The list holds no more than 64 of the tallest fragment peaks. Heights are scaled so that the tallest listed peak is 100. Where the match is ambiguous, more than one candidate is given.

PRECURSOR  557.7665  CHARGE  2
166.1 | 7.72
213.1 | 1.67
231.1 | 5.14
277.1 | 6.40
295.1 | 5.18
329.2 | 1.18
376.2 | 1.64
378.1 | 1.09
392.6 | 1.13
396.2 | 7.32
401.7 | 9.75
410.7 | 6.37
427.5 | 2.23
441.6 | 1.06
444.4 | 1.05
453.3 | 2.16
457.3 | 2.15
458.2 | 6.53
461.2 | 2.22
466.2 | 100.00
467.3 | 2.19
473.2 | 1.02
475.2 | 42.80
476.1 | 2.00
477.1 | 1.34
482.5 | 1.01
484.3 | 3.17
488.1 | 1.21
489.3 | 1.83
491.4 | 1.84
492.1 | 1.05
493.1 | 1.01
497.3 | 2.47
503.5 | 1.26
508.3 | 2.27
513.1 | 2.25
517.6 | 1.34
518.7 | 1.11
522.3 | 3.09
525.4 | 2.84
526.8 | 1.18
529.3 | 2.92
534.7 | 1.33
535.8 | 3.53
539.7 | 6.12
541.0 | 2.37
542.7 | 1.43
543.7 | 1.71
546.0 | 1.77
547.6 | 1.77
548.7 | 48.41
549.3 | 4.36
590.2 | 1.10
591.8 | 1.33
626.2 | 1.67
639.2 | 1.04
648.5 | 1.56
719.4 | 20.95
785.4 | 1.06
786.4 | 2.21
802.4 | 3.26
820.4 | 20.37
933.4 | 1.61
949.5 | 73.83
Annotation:
166.1	y1 +F
295.1	y2 +E
396.2	y3 +T
525.4	y4 +E
786.4	y6 +C[Carbamidomethyl]T
719.4	b4
820.4	b5 +T
949.5	b6 +E
277.1	y2-18
802.4	b5-18
461.2	a2
548.7	prec-18^2
Match: [TMT6plex]-VC[Carbamidomethyl]TETEF - firm
Calculated monoisotopic mass: 1113.5215 Da
Error: -2.8 ppm
Cleavages seen: 5 of 6
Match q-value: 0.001
Organism: Rattus norvegicus
Precursor neutral mass: 1113.518 Da
Specificity: one end was not made by the enzyme
Residues whose order the peaks leave open: C2-T3

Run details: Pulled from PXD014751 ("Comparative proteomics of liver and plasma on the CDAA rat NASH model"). The sample comes from Rattus norvegicus. The peptides come from proteins digested with trypsin. Mass spectrometer: Orbitrap Fusion Lumos. Fragmentation method: CID. Fragment m/z values are accurate only to about 0.5.